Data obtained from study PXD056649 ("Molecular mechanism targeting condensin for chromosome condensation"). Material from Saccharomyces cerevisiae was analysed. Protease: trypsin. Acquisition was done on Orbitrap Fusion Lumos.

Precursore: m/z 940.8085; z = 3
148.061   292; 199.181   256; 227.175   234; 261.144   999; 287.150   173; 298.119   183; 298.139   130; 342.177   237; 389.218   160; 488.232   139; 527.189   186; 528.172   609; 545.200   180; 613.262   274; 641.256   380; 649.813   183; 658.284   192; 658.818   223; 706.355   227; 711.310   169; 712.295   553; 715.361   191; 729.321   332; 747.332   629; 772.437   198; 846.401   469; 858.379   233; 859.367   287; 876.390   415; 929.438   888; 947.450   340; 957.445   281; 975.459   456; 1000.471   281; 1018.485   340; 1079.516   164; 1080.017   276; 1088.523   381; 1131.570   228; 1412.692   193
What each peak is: 148.061: y(1); 199.181: int LL-CO; 227.175: int LL; 261.144: y(2); 287.150: a(2); 298.119: b(2)-NH3; 342.177: int LNN; 389.218: int PYK; 527.189: b(4)-H2O; 528.172: b(4)-NH3; 545.200: b(4); 641.256: b(5)-NH3; 658.284: b(5); 711.310: b(6)-H2O; 712.295: b(6)-NH3; 729.321: b(6); 747.332: int PYKNED; 858.379: b(7)-H2O; 859.367: b(7)-NH3; 876.390: b(7); 957.445: b(8)-H2O; 975.459: b(8); 1079.516: b(18)-H2O++; 1080.017: b(18)-NH3++; 1412.692: b(12)-NH3
Ranking:
1) QWDDIAFVLNNLPYKNEDVTALLE (prob. 0.90)
Mods: none; Elemental formula: C129H194N30O41; Precursor mass error: +0.7 ppm; Intensity explained: 64%; Bond coverage: 7 of 23; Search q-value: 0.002; Protein: Condensin complex subunit 1 (YCS4, Q06156); Organism: Saccharomyces cerevisiae; Measured neutral mass: 2819.404 Da; Specificity: one end was not made by the enzyme; Order not fixed by the main ion series: Q1-D4, L9-L22